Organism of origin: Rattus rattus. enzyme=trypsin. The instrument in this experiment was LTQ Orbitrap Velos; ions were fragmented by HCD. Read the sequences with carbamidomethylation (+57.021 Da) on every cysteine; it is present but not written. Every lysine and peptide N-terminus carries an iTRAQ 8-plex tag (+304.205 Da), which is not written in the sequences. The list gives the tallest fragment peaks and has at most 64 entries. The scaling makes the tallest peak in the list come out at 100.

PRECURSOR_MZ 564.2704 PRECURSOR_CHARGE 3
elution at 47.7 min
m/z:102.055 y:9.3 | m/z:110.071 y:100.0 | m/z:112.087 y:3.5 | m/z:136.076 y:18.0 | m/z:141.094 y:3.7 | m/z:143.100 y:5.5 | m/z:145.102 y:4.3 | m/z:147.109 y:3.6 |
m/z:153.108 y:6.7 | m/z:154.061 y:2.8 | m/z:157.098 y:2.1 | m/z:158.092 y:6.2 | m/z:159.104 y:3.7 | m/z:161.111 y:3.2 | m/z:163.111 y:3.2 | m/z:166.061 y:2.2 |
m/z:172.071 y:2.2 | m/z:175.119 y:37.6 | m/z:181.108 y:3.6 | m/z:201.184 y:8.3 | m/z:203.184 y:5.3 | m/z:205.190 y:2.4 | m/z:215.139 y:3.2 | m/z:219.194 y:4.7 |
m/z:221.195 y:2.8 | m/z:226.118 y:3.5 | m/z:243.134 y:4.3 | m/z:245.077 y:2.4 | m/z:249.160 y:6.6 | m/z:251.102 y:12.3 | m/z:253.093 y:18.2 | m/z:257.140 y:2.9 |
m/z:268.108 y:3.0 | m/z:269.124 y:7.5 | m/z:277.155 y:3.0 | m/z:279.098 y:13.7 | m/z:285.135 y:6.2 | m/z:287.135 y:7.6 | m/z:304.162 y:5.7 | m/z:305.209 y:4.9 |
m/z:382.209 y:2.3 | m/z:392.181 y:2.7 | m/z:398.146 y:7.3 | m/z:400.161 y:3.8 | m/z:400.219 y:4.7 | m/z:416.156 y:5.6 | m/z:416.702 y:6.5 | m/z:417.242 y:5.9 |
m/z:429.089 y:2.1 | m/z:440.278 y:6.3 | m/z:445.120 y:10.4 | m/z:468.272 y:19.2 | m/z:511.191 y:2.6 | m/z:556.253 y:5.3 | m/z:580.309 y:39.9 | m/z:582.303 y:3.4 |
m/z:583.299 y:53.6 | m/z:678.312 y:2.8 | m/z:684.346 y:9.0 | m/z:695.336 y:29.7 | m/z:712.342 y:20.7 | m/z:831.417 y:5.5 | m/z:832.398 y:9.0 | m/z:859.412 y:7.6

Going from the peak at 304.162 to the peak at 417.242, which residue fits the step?
The residue mass of leucine or isoleucine (L/I) is 113.084, which matches the gap of 113.080.

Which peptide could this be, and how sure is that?
YDEFHDYLER 99%

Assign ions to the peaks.
ion	m/z
y1	175.119
y2	304.162
y3	417.242
y4	580.309
y5	695.336
y6	832.398
y6^2	416.702
b1	468.272
b2	583.299
b3	712.342
b4	859.412
b6^2	556.253
y1-NH3	158.092
y2-NH3	287.135
y3-NH3	400.219
y5-NH3	678.312
a1	440.278
a3	684.346
a4	831.417
internal-LE-CO	215.139
internal-LE	243.134
internal-DE	245.077
internal-YL-CO	249.160
internal-DY-CO	251.102
internal-HD	253.093
internal-FH-CO	257.140
internal-YL	277.155
internal-DY	279.098
internal-FH	285.135
internal-DYL	392.181
internal-FHD	400.161
internal-HDY	416.156
imm E	102.055
imm H	110.071
imm R-NH3	112.087
imm Y	136.076
tag ion	305.209